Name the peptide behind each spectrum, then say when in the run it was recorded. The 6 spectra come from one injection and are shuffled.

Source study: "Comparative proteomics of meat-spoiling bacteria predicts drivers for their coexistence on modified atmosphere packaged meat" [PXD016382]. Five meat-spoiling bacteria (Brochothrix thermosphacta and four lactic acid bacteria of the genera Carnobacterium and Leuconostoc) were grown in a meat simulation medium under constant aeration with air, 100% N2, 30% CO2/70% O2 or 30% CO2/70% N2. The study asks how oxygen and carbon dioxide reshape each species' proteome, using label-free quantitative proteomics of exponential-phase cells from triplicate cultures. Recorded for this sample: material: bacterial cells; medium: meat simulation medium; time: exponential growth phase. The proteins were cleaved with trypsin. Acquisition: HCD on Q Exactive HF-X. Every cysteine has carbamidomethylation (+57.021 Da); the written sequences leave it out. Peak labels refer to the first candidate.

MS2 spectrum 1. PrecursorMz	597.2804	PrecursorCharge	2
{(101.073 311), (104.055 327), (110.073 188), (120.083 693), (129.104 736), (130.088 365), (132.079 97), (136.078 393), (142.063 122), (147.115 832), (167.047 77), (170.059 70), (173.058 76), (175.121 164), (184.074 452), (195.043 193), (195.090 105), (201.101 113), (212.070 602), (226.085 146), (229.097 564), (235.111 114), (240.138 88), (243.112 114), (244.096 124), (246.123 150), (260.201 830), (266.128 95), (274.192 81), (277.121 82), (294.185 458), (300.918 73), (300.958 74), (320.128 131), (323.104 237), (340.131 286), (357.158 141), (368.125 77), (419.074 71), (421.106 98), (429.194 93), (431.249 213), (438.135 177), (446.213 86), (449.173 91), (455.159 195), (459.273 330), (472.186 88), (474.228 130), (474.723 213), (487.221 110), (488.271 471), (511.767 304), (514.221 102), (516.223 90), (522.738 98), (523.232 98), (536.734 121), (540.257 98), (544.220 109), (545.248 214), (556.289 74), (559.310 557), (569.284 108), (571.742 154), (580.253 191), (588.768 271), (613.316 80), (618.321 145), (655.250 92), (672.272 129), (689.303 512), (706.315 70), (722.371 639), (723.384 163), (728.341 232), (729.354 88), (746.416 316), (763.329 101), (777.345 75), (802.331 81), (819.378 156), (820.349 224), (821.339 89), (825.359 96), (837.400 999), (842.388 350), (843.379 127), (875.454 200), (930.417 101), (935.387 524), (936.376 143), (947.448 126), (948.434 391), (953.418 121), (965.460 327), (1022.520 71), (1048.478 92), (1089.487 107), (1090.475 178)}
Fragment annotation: 147.115: y1+, 294.185: y2+, 431.249: y3+, 488.271: y4+, 559.310: y5+, 722.371: y6+, 837.400: y7+, 965.460: y8+, 540.257: y9++, 229.097: b2+, 357.158: b3+, 472.186: b4+, 129.104: y1-H2O+, 130.088: y1-NH3+, 947.448: y8-H2O+, 948.434: y8-NH3+, 474.228: y8-H2O++, 474.723: y8-NH3++, 212.070: b2-NH3+, 340.131: b3-NH3+, 455.159: b4-NH3+, 201.101: a2+, 588.768: p-NH3++, 195.090: internal GH, 235.111: internal YA, 243.112: internal NQ, 244.096: internal QD, 266.128: internal AGH, 429.194: internal YAGH, 101.073: imm Q, 110.073: imm H, 120.083: imm F, 136.078: imm Y
Assignment: NNQDYAGHFK 0.99
Looks chimeric with: GDFEKENDIK, charge 2, m/z 597.79; its peaks: 173.058: b2+, 260.201: y2+, 320.128: b3+, 449.173: b4+, 618.321: y5+, 706.315: b6+, 746.416: y6+, 875.454: y7+, 935.387: b8+, 1048.478: b9+
RT (min): 28.1

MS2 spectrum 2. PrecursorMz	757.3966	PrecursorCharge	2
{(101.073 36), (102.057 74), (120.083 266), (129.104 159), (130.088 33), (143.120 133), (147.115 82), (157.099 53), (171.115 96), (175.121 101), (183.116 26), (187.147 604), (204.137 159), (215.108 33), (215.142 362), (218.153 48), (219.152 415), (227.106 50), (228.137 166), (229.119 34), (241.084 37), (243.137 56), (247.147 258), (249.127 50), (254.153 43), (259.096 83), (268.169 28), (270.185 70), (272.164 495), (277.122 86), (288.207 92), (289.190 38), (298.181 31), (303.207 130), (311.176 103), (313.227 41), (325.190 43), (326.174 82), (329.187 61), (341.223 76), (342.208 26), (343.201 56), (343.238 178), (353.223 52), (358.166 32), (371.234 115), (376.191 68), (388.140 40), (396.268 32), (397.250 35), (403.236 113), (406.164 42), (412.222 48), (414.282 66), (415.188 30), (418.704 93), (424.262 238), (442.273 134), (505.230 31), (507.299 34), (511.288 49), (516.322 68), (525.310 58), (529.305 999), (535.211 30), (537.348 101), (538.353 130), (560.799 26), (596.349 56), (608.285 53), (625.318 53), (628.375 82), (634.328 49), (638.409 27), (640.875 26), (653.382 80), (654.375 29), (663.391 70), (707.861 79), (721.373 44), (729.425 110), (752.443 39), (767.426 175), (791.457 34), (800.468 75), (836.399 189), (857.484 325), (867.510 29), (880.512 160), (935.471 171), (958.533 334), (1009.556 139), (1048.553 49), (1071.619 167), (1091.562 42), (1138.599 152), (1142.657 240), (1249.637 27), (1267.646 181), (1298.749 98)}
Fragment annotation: 175.121: y1+, 288.207: y2+, 538.353: y4+, 653.382: y5+, 767.426: y6+, 880.512: y7+, 1009.556: y8+, 1138.599: y9+, 1267.646: y10+, 634.328: y10++, 707.861: y11++, 247.147: b2+, 376.191: b3+, 505.230: b4+, 560.799: y9-H2O++, 1249.637: y10-H2O+, 625.318: y10-H2O++, 219.152: a2+, 388.140: internal EEE, 406.164: internal FEE, 535.211: internal FEEE, 102.057: imm E, 120.083: imm F
Assignment: VFEEELNDLHLR 0.99
RT (min): 50.0

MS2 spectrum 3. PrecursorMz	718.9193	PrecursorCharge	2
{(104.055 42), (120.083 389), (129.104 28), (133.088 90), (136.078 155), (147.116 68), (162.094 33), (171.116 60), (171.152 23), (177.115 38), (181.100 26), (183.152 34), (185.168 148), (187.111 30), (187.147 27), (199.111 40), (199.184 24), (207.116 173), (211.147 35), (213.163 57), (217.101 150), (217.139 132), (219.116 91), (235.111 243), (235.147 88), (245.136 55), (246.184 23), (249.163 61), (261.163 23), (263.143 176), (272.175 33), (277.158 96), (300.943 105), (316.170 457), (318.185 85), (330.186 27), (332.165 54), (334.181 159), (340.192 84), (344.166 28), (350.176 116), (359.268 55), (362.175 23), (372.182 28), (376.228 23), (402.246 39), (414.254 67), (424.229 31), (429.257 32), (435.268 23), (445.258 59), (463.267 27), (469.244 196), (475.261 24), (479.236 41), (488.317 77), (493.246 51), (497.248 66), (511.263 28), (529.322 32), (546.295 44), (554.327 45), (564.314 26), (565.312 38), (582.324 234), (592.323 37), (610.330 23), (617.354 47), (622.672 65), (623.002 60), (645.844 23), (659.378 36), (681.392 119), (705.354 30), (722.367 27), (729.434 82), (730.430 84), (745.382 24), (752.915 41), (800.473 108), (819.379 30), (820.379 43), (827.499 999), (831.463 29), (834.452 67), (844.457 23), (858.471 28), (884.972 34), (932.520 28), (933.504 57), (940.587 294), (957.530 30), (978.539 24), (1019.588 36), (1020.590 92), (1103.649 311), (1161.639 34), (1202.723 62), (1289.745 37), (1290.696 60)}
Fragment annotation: 147.116: y1+, 246.184: y2+, 359.268: y3+, 488.317: y4+, 617.354: y5+, 730.430: y6+, 827.499: y7+, 414.254: y7++, 940.587: y8+, 1103.649: y9+, 1202.723: y10+, 1289.745: y11+, 235.111: b2+, 334.181: b3+, 497.248: b4+, 610.330: b5+, 1290.696: b11+, 129.104: y1-H2O+, 217.101: b2-H2O+, 316.170: b3-H2O+, 479.236: b4-H2O+, 592.323: b5-H2O+, 207.116: a2+, 183.152: internal LP-CO, 185.168: internal LV-CO, 187.111: internal SV, 211.147: internal LP, 213.163: internal LV, 235.147: internal VY-CO, 249.163: internal YL-CO, 263.143: internal VY, 277.158: internal YL, 332.165: internal SVY-H2O, 340.192: internal PLE, 350.176: internal SVY, 372.182: internal LEE, 376.228: internal VYL, 582.324: internal PLEEL, 681.392: internal PLEELV, 120.083: imm F, 136.078: imm Y
Assignment: FSVYLPLEELVK 0.99
Looks chimeric with: MLADIAVHDAAAFTALAEQAK, charge 3, m/z 719.72; its peaks: 245.136: b2+, 475.261: y4+, 546.295: y5+, 659.378: y6+, 831.463: y8+, 978.539: y9+
RT (min): 65.8

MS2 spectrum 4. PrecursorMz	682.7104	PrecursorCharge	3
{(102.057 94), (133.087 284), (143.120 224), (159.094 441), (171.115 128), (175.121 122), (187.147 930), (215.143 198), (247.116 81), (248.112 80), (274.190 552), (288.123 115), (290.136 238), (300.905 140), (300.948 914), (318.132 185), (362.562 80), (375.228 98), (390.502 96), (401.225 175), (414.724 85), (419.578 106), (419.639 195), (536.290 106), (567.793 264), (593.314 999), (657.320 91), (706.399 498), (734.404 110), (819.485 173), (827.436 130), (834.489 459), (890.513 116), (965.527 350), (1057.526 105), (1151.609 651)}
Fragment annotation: 175.121: y1+, 274.190: y2+, 536.290: y4+, 593.314: y5+, 706.399: y6+, 819.485: y7+, 890.513: y8+, 171.115: b2+, 827.436: b8+, 143.120: a2+, 288.123: internal SEA, 102.057: imm E
Assignment: AVENVNTVISEAILGFDVR 0.99
Looks chimeric with: TIWMLQAFLDK, charge 2, m/z 683.38; its peaks: 215.143: b2+, 375.228: y3+, 401.225: b3+, 965.527: y8+, 1151.609: y9+
RT (min): 68.4

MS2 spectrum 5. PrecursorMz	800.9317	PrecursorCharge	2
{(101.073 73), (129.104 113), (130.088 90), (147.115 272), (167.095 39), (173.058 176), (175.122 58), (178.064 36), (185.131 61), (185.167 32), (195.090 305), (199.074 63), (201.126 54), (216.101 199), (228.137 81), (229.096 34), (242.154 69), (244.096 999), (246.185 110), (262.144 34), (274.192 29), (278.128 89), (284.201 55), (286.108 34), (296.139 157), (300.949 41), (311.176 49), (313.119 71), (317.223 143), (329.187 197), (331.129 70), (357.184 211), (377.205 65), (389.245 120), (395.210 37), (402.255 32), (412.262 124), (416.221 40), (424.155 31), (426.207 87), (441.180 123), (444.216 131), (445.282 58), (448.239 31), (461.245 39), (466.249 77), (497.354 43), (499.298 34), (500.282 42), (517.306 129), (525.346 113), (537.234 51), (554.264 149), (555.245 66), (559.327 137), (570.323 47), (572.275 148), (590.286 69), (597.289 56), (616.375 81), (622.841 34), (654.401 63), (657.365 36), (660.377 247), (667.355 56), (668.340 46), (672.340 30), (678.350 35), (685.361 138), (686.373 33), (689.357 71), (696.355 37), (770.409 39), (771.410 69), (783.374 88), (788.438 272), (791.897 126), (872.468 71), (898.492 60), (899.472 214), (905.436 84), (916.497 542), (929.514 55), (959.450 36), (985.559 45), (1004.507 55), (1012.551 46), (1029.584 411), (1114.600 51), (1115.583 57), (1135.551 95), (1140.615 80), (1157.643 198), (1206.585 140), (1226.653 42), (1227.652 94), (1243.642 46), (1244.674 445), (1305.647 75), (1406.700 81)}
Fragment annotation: 147.115: y1+, 246.185: y2+, 317.223: y3+, 445.282: y4+, 559.327: y5+, 660.377: y6+, 788.438: y7+, 916.497: y8+, 1029.584: y9+, 1157.643: y10+, 1244.674: y11+, 622.841: y11++, 173.058: b2+, 244.096: b3+, 357.184: b4+, 444.216: b5+, 572.275: b6+, 685.361: b7+, 129.104: y1-H2O+, 130.088: y1-NH3+, 771.410: y7-NH3+, 898.492: y8-H2O+, 899.472: y8-NH3+, 1012.551: y9-NH3+, 1140.615: y10-NH3+, 570.323: y10-H2O++, 1227.652: y11-NH3+, 426.207: b5-H2O+, 554.264: b6-H2O+, 555.245: b6-NH3+, 667.355: b7-H2O+, 668.340: b7-NH3+, 216.101: a3+, 329.187: a4+, 416.221: a5+, 657.365: a7+, 185.131: internal AL, 201.126: internal LS, 242.154: internal QI, 101.073: imm Q
Assignment: DGALSQIQQTNQAVK 0.99
Looks chimeric with: GHTVAMVTDVGGVDDK, charge 2, m/z 800.90; its peaks: 195.090: b2+, 262.144: y2+, 296.139: b3+, 395.210: b4+, 466.249: b5+, 590.286: y6+, 597.289: b6+, 689.357: y7+, 696.355: b7+, 905.436: y9+, 1004.507: y10+, 1135.551: y11+, 1206.585: y12+, 1305.647: y13+, 1406.700: y14+
RT (min): 38.4

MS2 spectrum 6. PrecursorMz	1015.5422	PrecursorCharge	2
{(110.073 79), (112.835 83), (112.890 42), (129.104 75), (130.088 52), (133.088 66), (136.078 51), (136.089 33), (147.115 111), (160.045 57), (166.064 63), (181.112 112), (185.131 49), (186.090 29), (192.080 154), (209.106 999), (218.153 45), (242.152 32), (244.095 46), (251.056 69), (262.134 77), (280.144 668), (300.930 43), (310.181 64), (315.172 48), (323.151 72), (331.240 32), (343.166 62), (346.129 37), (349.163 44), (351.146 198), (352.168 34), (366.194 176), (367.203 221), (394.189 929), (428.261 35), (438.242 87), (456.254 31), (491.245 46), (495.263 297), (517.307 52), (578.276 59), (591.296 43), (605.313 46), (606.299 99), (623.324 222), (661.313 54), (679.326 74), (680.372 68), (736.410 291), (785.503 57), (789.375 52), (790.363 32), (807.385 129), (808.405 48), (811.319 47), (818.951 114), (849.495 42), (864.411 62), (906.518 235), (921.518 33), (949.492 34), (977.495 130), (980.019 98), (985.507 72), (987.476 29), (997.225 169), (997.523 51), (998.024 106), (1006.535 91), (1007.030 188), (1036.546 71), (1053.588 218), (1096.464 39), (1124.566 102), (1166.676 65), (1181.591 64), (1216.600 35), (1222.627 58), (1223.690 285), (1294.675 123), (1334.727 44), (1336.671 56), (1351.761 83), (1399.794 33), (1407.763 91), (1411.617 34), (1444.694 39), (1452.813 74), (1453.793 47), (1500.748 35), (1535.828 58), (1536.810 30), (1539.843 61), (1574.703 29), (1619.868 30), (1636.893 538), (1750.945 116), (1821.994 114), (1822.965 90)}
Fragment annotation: 147.115: y1+, 310.181: y2+, 367.203: y3+, 438.242: y4+, 495.263: y5+, 623.324: y6+, 736.410: y7+, 849.495: y8+, 906.518: y9+, 1053.588: y10+, 1166.676: y11+, 1223.690: y12+, 1351.761: y13+, 1452.813: y14+, 1539.843: y15+, 1636.893: y16+, 818.951: y16++, 1750.945: y17+, 980.019: y19++, 209.106: b2+, 280.144: b3+, 394.189: b4+, 491.245: b5+, 578.276: b6+, 679.326: b7+, 807.385: b8+, 864.411: b9+, 977.495: b10+, 1124.566: b11+, 1181.591: b12+, 591.296: b12++, 1294.675: b13+, 1407.763: b14+, 1535.828: b15+, 129.104: y1-H2O+, 130.088: y1-NH3+, 606.299: y6-NH3+, 1334.727: y13-NH3+, 1619.868: y16-NH3+, 262.134: b3-H2O+, 661.313: b7-H2O+, 789.375: b8-H2O+, 790.363: b8-NH3+, 181.112: a2+, 366.194: a4+, 1006.535: p-H2O++, 1007.030: p-NH3++, 186.090: internal AN, 242.152: internal IQ, 323.151: internal HAN, 110.073: imm H, 136.078: imm Y
Assignment: AHANPSTQGLFGIIQGAGYK 0.99
RT (min): 53.8